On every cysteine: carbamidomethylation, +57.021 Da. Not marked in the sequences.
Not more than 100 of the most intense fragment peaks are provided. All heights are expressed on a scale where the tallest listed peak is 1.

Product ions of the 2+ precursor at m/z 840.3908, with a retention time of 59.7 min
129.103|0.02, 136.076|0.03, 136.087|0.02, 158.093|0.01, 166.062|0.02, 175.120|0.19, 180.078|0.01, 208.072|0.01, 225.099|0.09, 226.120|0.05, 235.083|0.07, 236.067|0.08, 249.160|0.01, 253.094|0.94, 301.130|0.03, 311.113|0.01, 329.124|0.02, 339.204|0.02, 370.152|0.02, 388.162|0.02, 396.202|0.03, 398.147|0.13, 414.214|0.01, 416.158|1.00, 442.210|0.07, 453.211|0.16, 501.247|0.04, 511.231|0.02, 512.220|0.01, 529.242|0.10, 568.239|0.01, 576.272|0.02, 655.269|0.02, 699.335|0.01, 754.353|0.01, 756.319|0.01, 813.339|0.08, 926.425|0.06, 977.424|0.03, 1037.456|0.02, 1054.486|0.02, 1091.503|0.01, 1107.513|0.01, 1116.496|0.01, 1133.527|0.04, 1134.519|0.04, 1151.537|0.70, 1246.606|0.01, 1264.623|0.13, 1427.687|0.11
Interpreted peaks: 175.120 y1, 453.211 y3, 568.239 y4, 655.269 y5, 756.319 y6, 813.339 y7, 926.425 y8, 1054.486 y9, 1151.537 y10, 576.272 y10 2+, 1264.623 y11, 1427.687 y12, 253.094 b2, 416.158 b3, 529.242 b4, 754.353 b6, 158.093 y1-NH3, 1037.456 y9-NH3, 1133.527 y10-H2O, 1134.519 y10-NH3, 1246.606 y11-H2O, 235.083 b2-H2O, 398.147 b3-H2O, 511.231 b4-H2O, 225.099 a2, 388.162 a3, 501.247 a4, 226.120 int(PQ), 301.130 int(HY), 339.204 int(LPQ), 414.214 int(HYL), 136.076 Y immonium
Proposed peptides:
- DHYLPQLGTSDYDR [almost certain]
PTMs: none
Theoretical neutral mass: 1678.7587 Da
Bond coverage: 11 of 13
Protein: S-layer protein (KsCSTR_09970, A0A6G7GLF5)
Location: 43-56
Observed mass: 1678.767 Da
Stretches of unproven order: D1-H2, Y12-D13

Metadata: Species in the dataset: Candidatus Kuenenia stuttgartensis and Candidatus Brocadia sapporoensis. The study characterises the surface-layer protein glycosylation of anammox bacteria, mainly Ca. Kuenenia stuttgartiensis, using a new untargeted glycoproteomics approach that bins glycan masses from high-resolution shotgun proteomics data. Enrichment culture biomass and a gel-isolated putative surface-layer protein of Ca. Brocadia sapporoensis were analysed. Experimental condition: material: enrichment culture biomass. Proteins were cut into peptides with trypsin. How were the spectra acquired? On Q Exactive, using HCD.